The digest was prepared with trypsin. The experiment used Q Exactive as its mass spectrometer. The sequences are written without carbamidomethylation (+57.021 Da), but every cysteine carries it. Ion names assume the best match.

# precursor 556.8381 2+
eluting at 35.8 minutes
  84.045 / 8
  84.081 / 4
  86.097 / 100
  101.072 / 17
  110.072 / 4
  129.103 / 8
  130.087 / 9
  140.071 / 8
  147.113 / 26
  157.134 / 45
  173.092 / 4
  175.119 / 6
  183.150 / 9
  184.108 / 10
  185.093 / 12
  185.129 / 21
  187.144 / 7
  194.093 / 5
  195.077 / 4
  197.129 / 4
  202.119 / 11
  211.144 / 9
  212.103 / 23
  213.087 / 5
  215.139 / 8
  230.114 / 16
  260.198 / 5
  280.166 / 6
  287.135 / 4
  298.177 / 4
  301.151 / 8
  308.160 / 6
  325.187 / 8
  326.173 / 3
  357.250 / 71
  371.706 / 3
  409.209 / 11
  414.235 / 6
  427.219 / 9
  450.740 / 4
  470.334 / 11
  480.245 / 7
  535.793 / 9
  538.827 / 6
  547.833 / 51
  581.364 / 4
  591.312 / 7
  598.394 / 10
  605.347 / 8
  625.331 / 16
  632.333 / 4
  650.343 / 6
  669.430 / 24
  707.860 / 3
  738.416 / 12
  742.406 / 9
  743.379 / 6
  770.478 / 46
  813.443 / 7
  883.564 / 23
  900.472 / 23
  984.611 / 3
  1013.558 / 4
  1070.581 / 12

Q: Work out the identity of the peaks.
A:
imm L/I: 86.097
y3: 357.250
parent-H2O++: 547.833
y7: 770.478
y1: 147.113
y6: 669.430
y8: 883.564
b2-H2O: 212.103
a1: 101.072
b2: 230.114
b6-H2O: 625.331
b7-H2O: 738.416
a2: 202.119
y4: 470.334
y5: 598.394
internal IP-CO: 183.150
b4-NH3: 427.219
internal IP: 211.144
y1-NH3: 130.087
imm Q-NH3: 84.045
internal TI: 215.139
internal TAQ: 301.151
b3-H2O: 325.187
y1-H2O: 129.103
internal TI-CO: 187.144
internal ITAQ: 414.235
b2-NH3: 213.087
y2: 260.198
imm K-NH3: 84.081
internal TA: 173.092
y5-NH3: 581.364
internal TI-H2O: 197.129
y9: 984.611
b3-NH3: 326.173

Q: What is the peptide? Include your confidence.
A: {"QTITAQIPIK": "secure"}

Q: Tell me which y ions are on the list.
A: y1, y2, y3, y4, y5, y6, y7, y8 and y9.

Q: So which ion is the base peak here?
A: Peak m/z 86.097 -> imm L/I: the immonium ion of leucine or isoleucine.